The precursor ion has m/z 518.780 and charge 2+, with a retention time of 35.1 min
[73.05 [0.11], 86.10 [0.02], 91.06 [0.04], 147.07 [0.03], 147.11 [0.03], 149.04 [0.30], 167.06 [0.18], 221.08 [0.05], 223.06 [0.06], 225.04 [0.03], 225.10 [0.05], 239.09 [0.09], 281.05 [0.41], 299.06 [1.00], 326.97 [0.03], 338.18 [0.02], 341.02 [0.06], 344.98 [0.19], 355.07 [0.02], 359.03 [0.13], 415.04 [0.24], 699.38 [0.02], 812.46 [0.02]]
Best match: SHLHSGSAIK (probable)
Mods: none
Molecular formula: C44H73N15O14
Share of listed intensity explained: 5%
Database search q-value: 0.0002
Protein: MAGUK p55 subfamily member 2 (TRIADDRAFT_63748, B3RRY4)
Observed mass: 1035.545 Da
Order not fixed by the main ion series: S1-H2, H4-I9
Ion assignments: [(225.10, "b2"), (147.11, "y1"), (812.46, "y8"), (699.38, "y7"), (86.10, "imm L/I"), (338.18, "b3")]

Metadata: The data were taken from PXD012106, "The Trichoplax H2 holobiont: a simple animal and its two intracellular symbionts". Organism: Trichoplax sp. H2. Proteins were cut into peptides with trypsin. Mass spectrometer: Q Exactive. Fragmentation method: HCD.